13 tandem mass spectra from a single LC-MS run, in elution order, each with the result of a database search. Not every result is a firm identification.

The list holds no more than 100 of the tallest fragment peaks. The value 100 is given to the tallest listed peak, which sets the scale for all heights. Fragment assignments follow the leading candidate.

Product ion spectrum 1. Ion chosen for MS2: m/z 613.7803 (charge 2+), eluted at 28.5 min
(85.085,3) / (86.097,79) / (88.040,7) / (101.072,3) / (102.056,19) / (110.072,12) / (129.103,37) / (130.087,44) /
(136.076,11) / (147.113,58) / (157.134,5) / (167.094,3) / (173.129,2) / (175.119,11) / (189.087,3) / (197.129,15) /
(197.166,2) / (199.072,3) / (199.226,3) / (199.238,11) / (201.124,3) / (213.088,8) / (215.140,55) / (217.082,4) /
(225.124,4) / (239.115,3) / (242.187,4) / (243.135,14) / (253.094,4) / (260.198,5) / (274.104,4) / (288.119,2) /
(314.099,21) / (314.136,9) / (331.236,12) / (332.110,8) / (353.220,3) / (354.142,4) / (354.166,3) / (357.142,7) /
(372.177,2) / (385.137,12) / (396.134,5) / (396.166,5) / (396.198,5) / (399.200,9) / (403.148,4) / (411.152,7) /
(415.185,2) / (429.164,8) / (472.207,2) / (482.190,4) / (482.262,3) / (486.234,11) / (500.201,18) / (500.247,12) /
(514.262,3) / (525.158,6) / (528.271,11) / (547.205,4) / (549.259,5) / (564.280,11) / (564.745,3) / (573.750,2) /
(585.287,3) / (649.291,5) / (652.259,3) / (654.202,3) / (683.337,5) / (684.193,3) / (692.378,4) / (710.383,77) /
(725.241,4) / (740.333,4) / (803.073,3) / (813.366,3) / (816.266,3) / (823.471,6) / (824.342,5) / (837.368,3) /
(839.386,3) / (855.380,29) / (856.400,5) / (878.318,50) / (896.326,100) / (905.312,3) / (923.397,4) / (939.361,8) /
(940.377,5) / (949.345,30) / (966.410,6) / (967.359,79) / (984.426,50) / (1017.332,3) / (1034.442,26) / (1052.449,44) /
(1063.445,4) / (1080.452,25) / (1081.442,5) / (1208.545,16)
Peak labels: 86.10: Imm-L/I | 88.04: Imm-D | 102.06: a1 | 129.10: y1-H2O | 130.09: y1-NH3 | 147.11: y1 | 215.14: a2 | 225.12: b2-H2O | 242.19: y2-H2O | 243.14: b2 | 260.20: y2 | 331.24: y3 | 354.17: b3-H2O | 372.18: b3 | 415.19: LEGD internal | 549.26: y10²⁺ | 683.34: y6 | 837.37: y8-H2O | 855.38: y8 | 878.32: b8-H2O | 896.33: b8 | 949.35: b9-H2O | 966.41: y9-H2O | 967.36: b9 | 984.43: y9 | 1052.45: a10 | 1080.45: b10
Peptide call: ELEGDNTDAIK, carrying a sodium ion in place of a proton (+21.982 Da) at an undetermined site
Certainty: fairly high
Alternative assignments: none in contention
Protein: Chaperone protein DnaK (dnaK, A0A0B7GVT9)

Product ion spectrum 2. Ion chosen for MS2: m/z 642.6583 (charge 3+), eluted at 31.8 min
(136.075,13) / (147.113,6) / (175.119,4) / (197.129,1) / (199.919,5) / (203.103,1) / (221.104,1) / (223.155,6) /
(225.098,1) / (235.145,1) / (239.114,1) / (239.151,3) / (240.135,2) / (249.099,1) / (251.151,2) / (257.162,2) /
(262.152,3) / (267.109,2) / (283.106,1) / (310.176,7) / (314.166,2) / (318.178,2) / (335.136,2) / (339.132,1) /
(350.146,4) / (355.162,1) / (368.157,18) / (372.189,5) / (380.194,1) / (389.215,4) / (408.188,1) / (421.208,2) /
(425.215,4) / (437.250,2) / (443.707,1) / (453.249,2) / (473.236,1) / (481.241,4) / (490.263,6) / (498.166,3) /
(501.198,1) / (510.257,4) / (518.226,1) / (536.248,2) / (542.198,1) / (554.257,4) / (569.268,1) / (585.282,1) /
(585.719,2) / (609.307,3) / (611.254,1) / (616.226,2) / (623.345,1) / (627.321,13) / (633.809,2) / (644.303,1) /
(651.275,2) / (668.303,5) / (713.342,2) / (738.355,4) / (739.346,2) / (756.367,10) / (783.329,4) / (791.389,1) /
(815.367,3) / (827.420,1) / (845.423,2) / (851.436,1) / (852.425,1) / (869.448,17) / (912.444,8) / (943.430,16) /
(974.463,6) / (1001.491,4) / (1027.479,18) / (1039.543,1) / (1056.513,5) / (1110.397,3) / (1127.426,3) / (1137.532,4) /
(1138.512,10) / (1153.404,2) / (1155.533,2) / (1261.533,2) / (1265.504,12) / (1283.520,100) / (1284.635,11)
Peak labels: 136.08: Imm-Y | 147.11: y1 | 203.10: a2 | 314.17: y6²⁺ | 318.18: y3 | 335.14: YGN internal | 350.15: b3-H2O | 368.16: b3 | 372.19: y4-NH3 | 380.19: EHI internal | 389.22: y4 | 408.19: b7²⁺ | 443.71: b8²⁺ | 453.25: a4 | 473.24: y5-NH3 | 481.24: b4 | 490.26: y5 | 609.31: y6-H2O | 627.32: y6 | 644.30: b5 | 738.36: y7-H2O | 756.37: y7 | 815.37: b7 | 851.44: y8-H2O | 852.43: y8-NH3 | 869.45: y8 | 943.43: b9 | 1056.51: b10
Peptide call: TEHIYGNAGIIEHTANGK picked at isotope +1
Certainty: high
Alternative assignments: none in contention
Chemical formula: C83H129N25O28; Intensity explained: 34%; Bond coverage: 13 of 17; Protein: Thymidylate kinase (tmk, A0A0B7GSY6)

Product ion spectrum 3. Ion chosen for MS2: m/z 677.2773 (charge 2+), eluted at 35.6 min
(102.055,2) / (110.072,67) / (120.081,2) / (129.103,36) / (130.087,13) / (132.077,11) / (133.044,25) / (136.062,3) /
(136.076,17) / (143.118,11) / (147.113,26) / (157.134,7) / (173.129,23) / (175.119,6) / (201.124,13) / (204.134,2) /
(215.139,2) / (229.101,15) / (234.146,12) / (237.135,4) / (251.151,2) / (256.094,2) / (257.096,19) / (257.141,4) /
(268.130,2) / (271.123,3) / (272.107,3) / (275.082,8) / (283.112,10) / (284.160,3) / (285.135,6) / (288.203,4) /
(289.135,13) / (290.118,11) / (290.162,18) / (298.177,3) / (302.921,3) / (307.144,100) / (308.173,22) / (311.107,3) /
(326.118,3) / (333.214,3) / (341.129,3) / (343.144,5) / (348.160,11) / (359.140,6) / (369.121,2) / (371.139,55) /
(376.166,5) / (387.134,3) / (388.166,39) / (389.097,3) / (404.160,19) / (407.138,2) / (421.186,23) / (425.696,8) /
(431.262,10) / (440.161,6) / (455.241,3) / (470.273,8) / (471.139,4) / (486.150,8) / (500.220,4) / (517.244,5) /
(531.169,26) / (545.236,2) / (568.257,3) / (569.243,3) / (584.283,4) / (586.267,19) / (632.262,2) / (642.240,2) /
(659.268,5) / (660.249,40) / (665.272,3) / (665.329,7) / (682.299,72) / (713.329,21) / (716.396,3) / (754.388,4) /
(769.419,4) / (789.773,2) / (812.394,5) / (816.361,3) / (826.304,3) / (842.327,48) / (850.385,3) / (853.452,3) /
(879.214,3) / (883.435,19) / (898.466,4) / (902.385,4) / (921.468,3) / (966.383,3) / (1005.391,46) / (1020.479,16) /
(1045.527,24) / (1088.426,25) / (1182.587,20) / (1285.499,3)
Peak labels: 133.04: Imm-C(cam) | 136.08: Imm-Y | 173.13: a2 | 175.12: y1 | 201.12: b2 | 284.16: b3-CH4SO | 348.16: b3 | 665.27: y5-NH3 | 682.30: y5 | 842.33: y6 | 1005.39: y7 | 1088.43: y8-CH4SO
Peptide call: SIM[Oxidation]YC[Carbamidomethyl]PYC[Carbamidomethyl]SR picked at isotope +1
Certainty: high
Alternative assignments: none in contention
Chemical formula: C56H85N15O18S3; Intensity explained: 24%; Bond coverage: 5 of 9; Protein: Nucleic acid-binding protein (FUT82_13300, A0A0B7GRU6)

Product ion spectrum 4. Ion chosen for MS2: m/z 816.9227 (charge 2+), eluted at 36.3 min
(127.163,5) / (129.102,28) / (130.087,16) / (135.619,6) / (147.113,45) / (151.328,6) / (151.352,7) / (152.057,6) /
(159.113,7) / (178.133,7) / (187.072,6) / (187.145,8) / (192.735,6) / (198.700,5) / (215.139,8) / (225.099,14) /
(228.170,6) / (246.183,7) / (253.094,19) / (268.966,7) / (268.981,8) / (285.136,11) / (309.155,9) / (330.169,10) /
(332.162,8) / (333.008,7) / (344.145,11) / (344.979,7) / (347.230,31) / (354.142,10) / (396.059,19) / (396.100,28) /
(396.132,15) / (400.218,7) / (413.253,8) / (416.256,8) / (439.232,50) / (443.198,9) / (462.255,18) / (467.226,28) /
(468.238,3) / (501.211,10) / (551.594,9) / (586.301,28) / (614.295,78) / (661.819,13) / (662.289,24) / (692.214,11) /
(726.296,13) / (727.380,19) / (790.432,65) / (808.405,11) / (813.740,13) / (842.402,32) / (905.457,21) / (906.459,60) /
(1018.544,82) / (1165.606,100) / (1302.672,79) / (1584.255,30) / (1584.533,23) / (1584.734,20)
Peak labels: 129.10: y1-H2O | 130.09: y1-NH3 | 147.11: y1 | 187.15: a2 | 215.14: b2 | 225.10: DH-CO internal | 228.17: y2-H2O | 246.18: y2 | 253.09: DH internal | 285.14: HF internal | 330.17: b3 | 347.23: y3 | 354.14: TDH internal | 439.23: a4 | 462.26: y4 | 467.23: b4 | 501.21: TDHF internal | 586.30: a5 | 614.30: b5 | 727.38: b6 | 790.43: y7 | 842.40: b7 | 905.46: y8 | 906.46: y8 isotope | 1018.54: y9 | 1165.61: y10 | 1302.67: y11
Peptide call: ITDHFIDKAEDTVK picked at isotope +1
Certainty: high
Alternative assignments: none in contention
Chemical formula: C72H114N18O25; Intensity explained: 70%; Bond coverage: 10 of 13

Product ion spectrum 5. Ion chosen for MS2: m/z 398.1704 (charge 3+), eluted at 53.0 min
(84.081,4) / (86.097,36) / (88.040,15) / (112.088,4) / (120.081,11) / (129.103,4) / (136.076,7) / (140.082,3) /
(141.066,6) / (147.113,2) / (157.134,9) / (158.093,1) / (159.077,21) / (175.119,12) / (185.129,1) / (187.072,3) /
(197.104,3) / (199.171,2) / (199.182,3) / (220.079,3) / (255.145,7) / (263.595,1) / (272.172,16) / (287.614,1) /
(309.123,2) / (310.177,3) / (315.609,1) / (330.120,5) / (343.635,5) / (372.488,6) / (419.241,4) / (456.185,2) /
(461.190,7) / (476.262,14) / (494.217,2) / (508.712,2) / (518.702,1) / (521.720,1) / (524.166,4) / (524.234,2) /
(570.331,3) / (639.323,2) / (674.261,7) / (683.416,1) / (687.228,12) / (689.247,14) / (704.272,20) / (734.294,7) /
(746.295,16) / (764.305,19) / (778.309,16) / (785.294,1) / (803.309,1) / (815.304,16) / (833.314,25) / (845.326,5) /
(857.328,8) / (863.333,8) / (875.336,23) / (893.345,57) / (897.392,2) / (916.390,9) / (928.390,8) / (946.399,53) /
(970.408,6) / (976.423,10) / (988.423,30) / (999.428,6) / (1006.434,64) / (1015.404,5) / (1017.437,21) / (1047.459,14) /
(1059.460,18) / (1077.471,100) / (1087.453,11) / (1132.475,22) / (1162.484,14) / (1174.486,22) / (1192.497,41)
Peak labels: 86.10: Imm-L/I | 88.04: a1 | 112.09: Imm-R-NH3 | 120.08: Imm-F | 136.08: Imm-Y | 157.13: AL-CO internal | 158.09: y1-NH3 | 159.08: a2 | 175.12: y1 | 185.13: AL internal | 187.07: b2 | 255.15: y2-NH3 | 272.17: y2 | 419.24: y3 | 476.26: y4 | 639.32: y5 | 875.34: y7-H2O | 893.35: y7 | 988.42: y8-H2O | 1006.43: y8 | 1059.46: y9-H2O | 1077.47: y9 | 1192.50: prec
Peptide call: DALESYGFPR, carrying a calcium ion in place of two protons (+37.947 Da) at an undetermined site
Certainty: fairly high
Alternative assignments: none in contention
Protein: Elongation factor Tu (tufA, A0A0B7GXP9)

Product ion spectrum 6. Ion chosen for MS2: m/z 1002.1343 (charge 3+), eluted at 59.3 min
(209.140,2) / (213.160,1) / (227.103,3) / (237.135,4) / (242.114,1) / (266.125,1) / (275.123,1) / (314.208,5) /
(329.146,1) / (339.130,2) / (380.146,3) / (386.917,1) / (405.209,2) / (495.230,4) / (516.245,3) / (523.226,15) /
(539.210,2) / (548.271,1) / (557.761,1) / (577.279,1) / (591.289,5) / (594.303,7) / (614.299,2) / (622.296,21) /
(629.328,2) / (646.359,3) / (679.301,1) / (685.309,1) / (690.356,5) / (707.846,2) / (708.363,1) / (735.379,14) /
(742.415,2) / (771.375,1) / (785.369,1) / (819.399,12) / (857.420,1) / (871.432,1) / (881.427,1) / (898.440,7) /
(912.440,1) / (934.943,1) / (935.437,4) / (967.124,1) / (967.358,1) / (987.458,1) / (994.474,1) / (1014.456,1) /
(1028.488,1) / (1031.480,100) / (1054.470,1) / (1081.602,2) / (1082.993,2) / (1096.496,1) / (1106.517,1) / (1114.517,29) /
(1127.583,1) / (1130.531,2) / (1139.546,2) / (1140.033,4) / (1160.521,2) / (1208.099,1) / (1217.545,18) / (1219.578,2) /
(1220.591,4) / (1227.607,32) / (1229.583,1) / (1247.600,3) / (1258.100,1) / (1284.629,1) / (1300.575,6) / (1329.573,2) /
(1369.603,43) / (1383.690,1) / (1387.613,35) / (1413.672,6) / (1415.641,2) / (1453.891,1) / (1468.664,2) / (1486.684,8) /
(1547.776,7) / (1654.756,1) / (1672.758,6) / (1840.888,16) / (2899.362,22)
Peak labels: 209.14: HV-CO internal | 213.16: VL internal | 227.10: EP internal | 237.14: HV internal | 266.13: GAH internal | 329.15: AEGA internal | 380.15: YTD internal | 405.21: y3 | 495.23: a6 | 516.25: y8²⁺ | 523.23: b6 | 557.76: b11²⁺ | 591.29: y4 | 594.30: a7 | 614.30: b12²⁺ | 622.30: b7 | 690.36: y5 | 735.38: b8 | 819.40: y6 | 898.44: b9 | 987.46: b18²⁺ | 1014.46: y8-NH3 | 1031.48: y8 | 1096.50: b11-H2O | 1114.52: b11 | 1160.52: y9 | 1217.55: y10 | 1227.61: b12 | 1413.67: b13 | 1415.64: b25²⁺
Peptide call: GAEGAHVLYTDIWVSM[Carbamidomethyl]GEPDEVWTER
Certainty: medium
Alternative assignments: none in contention

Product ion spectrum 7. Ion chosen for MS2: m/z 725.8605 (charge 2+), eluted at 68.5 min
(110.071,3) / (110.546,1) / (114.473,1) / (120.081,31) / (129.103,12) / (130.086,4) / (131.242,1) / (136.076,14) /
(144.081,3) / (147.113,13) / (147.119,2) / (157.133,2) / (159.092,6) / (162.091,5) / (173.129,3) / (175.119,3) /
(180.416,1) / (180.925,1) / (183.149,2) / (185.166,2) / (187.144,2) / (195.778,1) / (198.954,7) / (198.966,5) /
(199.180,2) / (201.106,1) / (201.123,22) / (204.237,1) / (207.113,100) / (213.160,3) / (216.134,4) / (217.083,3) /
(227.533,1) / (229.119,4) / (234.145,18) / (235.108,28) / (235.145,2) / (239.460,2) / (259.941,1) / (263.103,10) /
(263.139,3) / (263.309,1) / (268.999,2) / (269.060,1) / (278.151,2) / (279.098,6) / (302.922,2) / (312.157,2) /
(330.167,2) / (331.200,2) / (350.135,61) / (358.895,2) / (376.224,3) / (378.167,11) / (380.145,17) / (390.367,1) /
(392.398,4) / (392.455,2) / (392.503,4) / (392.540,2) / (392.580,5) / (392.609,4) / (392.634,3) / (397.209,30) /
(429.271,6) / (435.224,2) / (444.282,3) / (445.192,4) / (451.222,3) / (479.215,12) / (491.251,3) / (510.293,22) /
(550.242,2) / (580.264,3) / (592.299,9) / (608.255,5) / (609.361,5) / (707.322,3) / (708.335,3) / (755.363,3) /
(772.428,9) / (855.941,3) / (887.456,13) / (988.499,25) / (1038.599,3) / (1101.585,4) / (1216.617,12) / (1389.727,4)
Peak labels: 120.08: Imm-F | 129.10: y1-H2O | 130.09: y1-NH3 | 136.08: Imm-Y | 147.11: y1 | 185.17: VL-CO internal | 201.12: DI-CO internal | 207.11: a2 | 213.16: VL internal | 216.13: y2-H2O | 217.08: TD internal | 229.12: DI internal | 234.15: y2 | 235.11: b2 | 235.15: YV-CO internal | 263.10: FD internal | 263.14: YV internal | 279.10: DY internal | 312.16: DIT-H2O internal | 330.17: DIT internal | 350.14: b3 | 376.22: YVL internal | 378.17: DYV internal | 380.15: TDY internal | 397.21: y3 | 435.22: y7-H2O²⁺ | 445.19: DITD internal | 479.22: TDYV internal | 491.25: DYVL internal | 510.29: y4 | 609.36: y5 | 772.43: y6 | 887.46: y7 | 988.50: y8 | 1101.59: y9 | 1216.62: y10
Peptide call: SFDITDYVLYSK
Certainty: high
Alternative assignments: none in contention
Chemical formula: C68H99N13O22; Intensity explained: 78%; Bond coverage: 10 of 11; Protein: Beta-galactosidase (lacZ, A0A0B7GXG2)

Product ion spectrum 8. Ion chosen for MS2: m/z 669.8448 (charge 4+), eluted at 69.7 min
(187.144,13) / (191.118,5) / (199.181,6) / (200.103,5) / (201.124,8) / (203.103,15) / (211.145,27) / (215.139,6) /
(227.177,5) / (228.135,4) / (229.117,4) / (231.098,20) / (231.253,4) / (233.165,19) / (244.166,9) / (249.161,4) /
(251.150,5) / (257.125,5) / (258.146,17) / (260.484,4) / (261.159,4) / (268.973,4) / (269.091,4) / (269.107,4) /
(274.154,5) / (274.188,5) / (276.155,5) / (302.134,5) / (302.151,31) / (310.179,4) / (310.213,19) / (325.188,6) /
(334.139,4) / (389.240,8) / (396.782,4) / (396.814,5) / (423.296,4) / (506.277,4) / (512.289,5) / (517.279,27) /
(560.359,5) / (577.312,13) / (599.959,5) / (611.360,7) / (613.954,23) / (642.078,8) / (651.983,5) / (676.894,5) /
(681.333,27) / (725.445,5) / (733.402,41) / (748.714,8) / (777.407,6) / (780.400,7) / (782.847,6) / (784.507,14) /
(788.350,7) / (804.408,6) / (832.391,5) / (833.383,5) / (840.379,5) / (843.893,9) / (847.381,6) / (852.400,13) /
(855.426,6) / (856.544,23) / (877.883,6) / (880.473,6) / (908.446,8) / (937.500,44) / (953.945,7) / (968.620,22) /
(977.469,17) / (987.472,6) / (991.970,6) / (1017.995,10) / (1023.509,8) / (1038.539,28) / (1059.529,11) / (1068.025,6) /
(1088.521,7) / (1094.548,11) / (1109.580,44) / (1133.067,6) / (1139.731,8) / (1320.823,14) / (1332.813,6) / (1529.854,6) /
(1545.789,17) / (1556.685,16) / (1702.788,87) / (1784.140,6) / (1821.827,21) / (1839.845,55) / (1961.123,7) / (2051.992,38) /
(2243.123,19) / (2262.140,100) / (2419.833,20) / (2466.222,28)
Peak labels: -
Peptide call: no confident match

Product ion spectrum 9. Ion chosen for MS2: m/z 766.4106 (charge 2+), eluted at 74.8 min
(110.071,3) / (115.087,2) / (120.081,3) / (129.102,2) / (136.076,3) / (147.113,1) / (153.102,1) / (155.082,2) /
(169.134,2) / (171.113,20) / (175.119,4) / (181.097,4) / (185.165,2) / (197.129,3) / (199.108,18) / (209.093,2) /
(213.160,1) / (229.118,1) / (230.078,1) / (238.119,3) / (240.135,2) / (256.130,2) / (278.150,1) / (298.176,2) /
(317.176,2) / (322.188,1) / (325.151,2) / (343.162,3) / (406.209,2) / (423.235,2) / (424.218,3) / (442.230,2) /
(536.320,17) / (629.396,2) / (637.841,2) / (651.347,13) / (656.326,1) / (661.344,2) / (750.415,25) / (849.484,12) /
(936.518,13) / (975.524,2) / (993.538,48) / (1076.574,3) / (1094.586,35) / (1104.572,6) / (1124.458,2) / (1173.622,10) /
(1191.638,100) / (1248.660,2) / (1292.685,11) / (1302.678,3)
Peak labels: 115.09: a1 | 120.08: Imm-F | 171.11: PT-CO internal | 175.12: y1 | 181.10: PT-H2O internal | 199.11: PT internal | 229.12: DL internal | 238.12: PTG-H2O internal | 240.14: b2 | 256.13: PTG internal | 322.19: y2 | 343.16: PTGS internal | 406.21: y3-NH3 | 423.24: y3 | 442.23: PTGSV internal | 536.32: y4 | 637.84: y12-H2O²⁺ | 651.35: y5 | 750.42: y6 | 849.48: y7 | 936.52: y8 | 975.52: y9-H2O | 993.54: y9 | 1076.57: y10-H2O | 1094.59: y10 | 1173.62: y11-H2O | 1191.64: y11 | 1292.69: y12
Peptide call: [Carbamyl]-VPTPTGSVVDLTFR
Certainty: fairly high
Alternative assignments: none in contention
Chemical formula: C68H110N18O22; Intensity explained: 88%; Bond coverage: 12 of 13

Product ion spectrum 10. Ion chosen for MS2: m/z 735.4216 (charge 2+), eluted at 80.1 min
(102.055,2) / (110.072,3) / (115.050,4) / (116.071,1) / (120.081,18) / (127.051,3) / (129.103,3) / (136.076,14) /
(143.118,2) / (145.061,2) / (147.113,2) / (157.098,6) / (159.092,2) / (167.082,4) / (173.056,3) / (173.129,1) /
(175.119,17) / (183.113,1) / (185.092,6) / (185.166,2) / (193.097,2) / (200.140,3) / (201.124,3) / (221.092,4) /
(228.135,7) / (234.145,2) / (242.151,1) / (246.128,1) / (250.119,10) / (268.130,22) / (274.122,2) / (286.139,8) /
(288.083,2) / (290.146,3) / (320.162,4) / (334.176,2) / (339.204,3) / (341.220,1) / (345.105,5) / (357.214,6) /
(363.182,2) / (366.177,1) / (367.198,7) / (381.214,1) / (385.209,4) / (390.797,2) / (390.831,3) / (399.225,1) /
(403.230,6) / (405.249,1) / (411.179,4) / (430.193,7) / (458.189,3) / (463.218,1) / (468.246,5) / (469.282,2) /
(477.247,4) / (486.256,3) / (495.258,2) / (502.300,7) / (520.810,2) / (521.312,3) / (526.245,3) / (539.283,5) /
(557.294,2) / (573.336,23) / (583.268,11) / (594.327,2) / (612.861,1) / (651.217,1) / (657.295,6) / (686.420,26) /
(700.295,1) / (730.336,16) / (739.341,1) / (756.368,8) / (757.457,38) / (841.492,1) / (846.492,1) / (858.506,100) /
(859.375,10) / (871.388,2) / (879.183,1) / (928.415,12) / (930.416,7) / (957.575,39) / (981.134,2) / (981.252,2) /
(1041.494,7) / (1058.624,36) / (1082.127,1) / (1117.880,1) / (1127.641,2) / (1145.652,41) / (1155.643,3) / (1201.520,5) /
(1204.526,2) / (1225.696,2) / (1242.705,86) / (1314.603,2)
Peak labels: 115.05: b1 | 157.10: PS-CO internal | 167.08: PS-H2O internal | 173.13: TV-CO internal | 175.12: y1 | 183.11: TV-H2O internal | 185.09: PS internal | 200.14: a2 | 201.12: TV internal | 228.14: b2 | 268.13: PST-H2O internal | 286.14: PST internal | 290.15: y2 | 357.21: TAIA internal | 385.21: PSTV internal | 399.23: LPST internal | 403.23: y3 | 486.26: PSTVT internal | 495.26: b5-H2O | 502.30: y4 | 520.81: y10-H2O²⁺ | 557.29: PSTVTA internal | 573.34: y5 | 594.33: b6-H2O | 686.42: y6 | 757.46: y7 | 858.51: y8 | 957.58: y9 | 1058.62: y10 | 1127.64: y11-H2O | 1145.65: y11 | 1242.71: y12
Peptide call: [Carbamyl]-ALPSTVTAIAVLDR
Certainty: fairly high
Alternative assignments: none in contention
Chemical formula: C64H112N18O21; Intensity explained: 66%; Bond coverage: 13 of 13

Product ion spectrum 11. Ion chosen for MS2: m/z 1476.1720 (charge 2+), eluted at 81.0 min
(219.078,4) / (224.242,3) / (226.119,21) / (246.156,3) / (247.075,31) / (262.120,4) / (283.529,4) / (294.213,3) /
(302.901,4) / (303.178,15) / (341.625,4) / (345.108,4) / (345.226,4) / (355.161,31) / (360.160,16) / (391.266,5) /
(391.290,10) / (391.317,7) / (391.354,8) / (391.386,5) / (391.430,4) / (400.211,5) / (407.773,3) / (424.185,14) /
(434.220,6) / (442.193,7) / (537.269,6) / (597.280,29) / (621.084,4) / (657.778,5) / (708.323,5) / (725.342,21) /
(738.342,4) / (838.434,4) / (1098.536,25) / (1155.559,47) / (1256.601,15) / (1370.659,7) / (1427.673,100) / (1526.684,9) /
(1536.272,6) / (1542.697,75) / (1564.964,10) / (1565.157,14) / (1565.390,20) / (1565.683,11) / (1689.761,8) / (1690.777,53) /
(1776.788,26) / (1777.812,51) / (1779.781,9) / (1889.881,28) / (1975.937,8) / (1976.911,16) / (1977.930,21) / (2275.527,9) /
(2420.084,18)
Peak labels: 219.08: a2 | 226.12: PQ internal | 246.16: y2 | 247.08: b2 | 262.12: FN internal | 303.18: y3 | 355.16: PQE internal | 360.16: b3 | 434.22: y4 | 442.19: PQES internal | 597.28: y5 | 708.32: y6-NH3 | 725.34: y6 | 838.43: y7 | 1098.54: y9 | 1155.56: y10 | 1256.60: y11 | 1370.66: y12 | 1427.67: y13 | 1542.70: y14 | 1689.76: y15 | 1776.79: y16 | 1779.78: b16-NH3 | 1889.88: y17 | 1976.91: y18 | 1977.93: y18 isotope
Peptide call: DMLFNPQESLSFN[Deamidated]GNTGPYLQYMGAR
Certainty: high
Alternative assignments: none in contention
Chemical formula: C130H191N33O42S2; Intensity explained: 65%; Bond coverage: 18 of 25; Protein: Arginine--tRNA ligase (argS, A0AAE6IVN8)

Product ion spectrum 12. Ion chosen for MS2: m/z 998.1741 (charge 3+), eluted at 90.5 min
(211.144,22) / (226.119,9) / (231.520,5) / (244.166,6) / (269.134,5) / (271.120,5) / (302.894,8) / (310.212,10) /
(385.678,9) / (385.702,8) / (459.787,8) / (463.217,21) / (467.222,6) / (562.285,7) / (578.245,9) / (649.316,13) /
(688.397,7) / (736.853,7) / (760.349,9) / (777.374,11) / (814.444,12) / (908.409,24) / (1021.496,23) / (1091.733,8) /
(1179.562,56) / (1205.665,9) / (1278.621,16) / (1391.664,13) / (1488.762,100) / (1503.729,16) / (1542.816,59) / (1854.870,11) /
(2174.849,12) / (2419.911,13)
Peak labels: 211.14: IP internal | 226.12: PQ internal | 310.21: PLV internal | 463.22: y4 | 562.29: y5 | 649.32: y6 | 760.35: y7-NH3 | 777.37: y7 | 908.41: y8 | 1021.50: y9 | 1179.56: y11 | 1278.62: y12 | 1488.76: y14
Peptide call: MKNGEEPQFTLNIPLVSAIMQSVSNDK picked at isotope +2
Certainty: low
Alternative assignments: MKN[Deamidated]GEEPQFTLNIPLVSAIMQSVSNDK picked at isotope +1 [very low]; MKNGEEPQFTLN[Deamidated]IPLVSAIMQSVSNDK picked at isotope +1 [very low]
Protein: IMP dehydrogenase (FUT82_03890, A0A0B7H1R5)

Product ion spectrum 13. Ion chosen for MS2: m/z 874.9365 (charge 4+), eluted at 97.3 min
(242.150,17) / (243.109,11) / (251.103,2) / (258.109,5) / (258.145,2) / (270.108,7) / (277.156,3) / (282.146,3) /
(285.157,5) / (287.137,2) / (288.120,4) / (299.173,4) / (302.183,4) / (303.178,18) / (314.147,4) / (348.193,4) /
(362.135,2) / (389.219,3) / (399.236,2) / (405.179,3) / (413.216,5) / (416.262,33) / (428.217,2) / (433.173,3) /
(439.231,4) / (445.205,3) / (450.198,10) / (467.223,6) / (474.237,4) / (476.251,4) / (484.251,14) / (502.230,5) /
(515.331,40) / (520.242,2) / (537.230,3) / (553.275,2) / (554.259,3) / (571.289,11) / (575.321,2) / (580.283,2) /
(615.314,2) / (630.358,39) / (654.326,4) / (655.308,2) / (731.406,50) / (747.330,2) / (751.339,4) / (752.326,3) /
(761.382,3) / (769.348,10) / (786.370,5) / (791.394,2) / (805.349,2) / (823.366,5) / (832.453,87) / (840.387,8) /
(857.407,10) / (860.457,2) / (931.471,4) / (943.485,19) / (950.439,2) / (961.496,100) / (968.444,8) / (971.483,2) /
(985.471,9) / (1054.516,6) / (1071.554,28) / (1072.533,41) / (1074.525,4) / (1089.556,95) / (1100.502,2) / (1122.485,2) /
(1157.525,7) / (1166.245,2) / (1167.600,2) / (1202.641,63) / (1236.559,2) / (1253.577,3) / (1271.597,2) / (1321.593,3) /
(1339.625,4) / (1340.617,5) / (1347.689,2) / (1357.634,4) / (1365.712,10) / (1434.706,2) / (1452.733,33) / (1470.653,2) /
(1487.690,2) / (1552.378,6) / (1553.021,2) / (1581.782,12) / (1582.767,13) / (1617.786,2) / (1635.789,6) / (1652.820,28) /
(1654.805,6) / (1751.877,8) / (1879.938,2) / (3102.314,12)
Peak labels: 242.15: IQ internal | 243.11: NQ internal | 251.10: SY internal | 258.11: QE internal | 258.15: GIS internal | 270.11: AES-H2O internal | 277.16: YL internal | 285.16: b3 | 287.14: QAS internal | 288.12: AES internal | 299.17: QVA internal | 303.18: y2 | 314.15: NQA internal | 348.19: ISF internal | 389.22: FIQ internal | 399.24: y3-NH3 | 413.22: b4 | 416.26: y3 | 428.22: QVAE internal | 467.22: b5-NH3 | 476.25: SFIQ internal | 484.25: b5 | 515.33: y4 | 553.28: b6-H2O | 554.26: b6-NH3 | 571.29: b6 | 630.36: y5 | 654.33: b7-H2O | 655.31: b7-NH3 | 731.41: y6 | 769.35: b8-NH3 | 786.37: b8 | 791.39: y13²⁺ | 832.45: y7 | 840.39: b9-NH3 | 857.41: b9 | 931.47: y16-H2O²⁺ | 943.49: y8-H2O | 961.50: y8 | 968.44: b10-NH3 | 985.47: b10 | 1071.55: y9-H2O | 1072.53: y9-NH3 | 1089.56: y9 | 1100.50: b11 | 1157.53: b12 | 1166.25: prec³⁺ | 1202.64: y10 | 1253.58: b13-NH3 | 1339.63: b14-H2O | 1340.62: b14-NH3 | 1347.69: y11-H2O | 1357.63: b14 | 1365.71: y11 | 1452.73: y12 | 1487.69: b15-NH3 | 1581.78: y13 | 1617.79: b16 | 1635.79: y14-NH3 | 1652.82: y14 | 1654.81: y30-H2O²⁺ | 1751.88: y15 | 1879.94: y16
Peptide call: GLNQASTNAQN[Deamidated]GISFIQVAESYLQETTDVIQR
Certainty: high
Alternative assignments: none in contention
Chemical formula: C149H238N42O55; Intensity explained: 88%; Bond coverage: 25 of 31; Protein: Flagellar filament 33 kDa core protein (P21989)

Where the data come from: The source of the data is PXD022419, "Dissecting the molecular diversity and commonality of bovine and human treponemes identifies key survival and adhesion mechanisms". Recorded for this sample: organism: Treponema phagedenis; material: cell pellet. The proteins had been digested by trypsin. MS/MS acquired on Q Exactive.